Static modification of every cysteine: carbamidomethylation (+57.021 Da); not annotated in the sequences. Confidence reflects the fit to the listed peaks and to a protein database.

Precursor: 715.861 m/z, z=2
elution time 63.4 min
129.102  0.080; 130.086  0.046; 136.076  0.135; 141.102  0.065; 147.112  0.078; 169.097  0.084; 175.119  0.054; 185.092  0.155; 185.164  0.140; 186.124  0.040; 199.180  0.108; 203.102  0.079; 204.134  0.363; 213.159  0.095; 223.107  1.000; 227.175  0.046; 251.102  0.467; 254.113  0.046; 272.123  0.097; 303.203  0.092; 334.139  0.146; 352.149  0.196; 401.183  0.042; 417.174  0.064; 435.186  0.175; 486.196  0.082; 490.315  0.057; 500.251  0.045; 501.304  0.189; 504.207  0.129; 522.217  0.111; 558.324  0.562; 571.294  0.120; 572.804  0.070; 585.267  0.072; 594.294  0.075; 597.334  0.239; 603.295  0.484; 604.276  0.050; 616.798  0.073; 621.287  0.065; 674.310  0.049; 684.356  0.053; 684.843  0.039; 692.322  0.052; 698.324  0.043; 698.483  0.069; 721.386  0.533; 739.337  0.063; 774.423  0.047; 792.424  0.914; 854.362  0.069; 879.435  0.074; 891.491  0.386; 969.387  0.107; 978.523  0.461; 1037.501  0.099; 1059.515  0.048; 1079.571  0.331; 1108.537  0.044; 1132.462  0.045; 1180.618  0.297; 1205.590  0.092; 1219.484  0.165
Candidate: SYTTSVAYGPTVGK 0.99
PTMs: none | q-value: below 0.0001 | Observed mass: 1429.707 Da | Order taken from the database: S1-Y2, P10-T11
Explained peaks: y1-H2O 129.102 | y1-NH3 130.086 | imm Y 136.076 | y1 147.112 | internal-TT-H2O 185.092 | y2-H2O 186.124 | internal-TT 203.102 | y2 204.134 | a2 223.107 | b2 251.102 | y3 303.203 | b3-H2O 334.139 | b3 352.149 | b4-H2O 435.186 | y5 501.304 | b5-H2O 522.217 | y6 558.324 | b6-H2O 621.287 | b7-H2O 692.322 | y7 721.386 | y8 792.424 | y9 891.491 | y10 978.523 | y11 1079.571 | y12 1180.618
Likely interfering peptide: LIPAGTGGTM(+15.99)TQIR, 2+, precursor 716.38. Ions: y1 175.119 | b2 227.175 | y8 879.435 | y10 1037.501 | y11 1108.537 | y12 1205.590

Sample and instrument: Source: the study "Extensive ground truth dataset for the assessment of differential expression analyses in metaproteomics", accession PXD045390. Proteolysis: trypsin. Which instrument and fragmentation? Orbitrap Exploris 480 and HCD.